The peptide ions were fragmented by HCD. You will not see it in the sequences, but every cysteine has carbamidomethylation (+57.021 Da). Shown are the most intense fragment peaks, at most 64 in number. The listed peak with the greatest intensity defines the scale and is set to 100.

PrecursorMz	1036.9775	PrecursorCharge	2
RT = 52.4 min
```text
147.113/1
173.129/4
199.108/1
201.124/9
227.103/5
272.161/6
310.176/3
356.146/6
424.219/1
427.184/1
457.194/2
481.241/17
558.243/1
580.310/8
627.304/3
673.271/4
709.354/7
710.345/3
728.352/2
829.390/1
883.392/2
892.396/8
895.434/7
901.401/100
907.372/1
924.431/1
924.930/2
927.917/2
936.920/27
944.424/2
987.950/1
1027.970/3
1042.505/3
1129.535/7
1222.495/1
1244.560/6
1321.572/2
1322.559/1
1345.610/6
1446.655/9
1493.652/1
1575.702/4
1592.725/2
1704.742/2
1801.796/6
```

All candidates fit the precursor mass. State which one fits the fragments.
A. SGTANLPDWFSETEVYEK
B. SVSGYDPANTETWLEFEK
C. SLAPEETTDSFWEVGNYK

Result: C, SLAPEETTDSFWEVGNYK. Ion types: b and y; matched: 1 for A, 1 for B and 25 for C.

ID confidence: 0.99
Explained peaks: y(1) 147.113, y(2) 310.176, y(3) 424.219, y(4) 481.241, y(5) 580.310, y(6) 709.354, y(7) 895.434, y(8) 1042.505, y(9) 1129.535, y(10) 1244.560, y(11) 1345.610, y(12) 1446.655, y(13) 1575.702, y(14) 1704.742, y(15) 1801.796, y(15)^2+ 901.401, y(16)^2+ 936.920, b(2) 201.124, b(3) 272.161, b(6) 627.304, b(7) 728.352, b(8) 829.390, b(9) 944.424, b(13) 1493.652, b(14) 1592.725, y(15)-18^2+ 892.396, y(16)-18^2+ 927.917, a(2) 173.129, precursor-18^2+ 1027.970, internal PE-28 199.108, internal PE 227.103, internal PEE 356.146, internal APEE 427.184, internal PEET 457.194, internal PEETT 558.243, internal PEETTD 673.271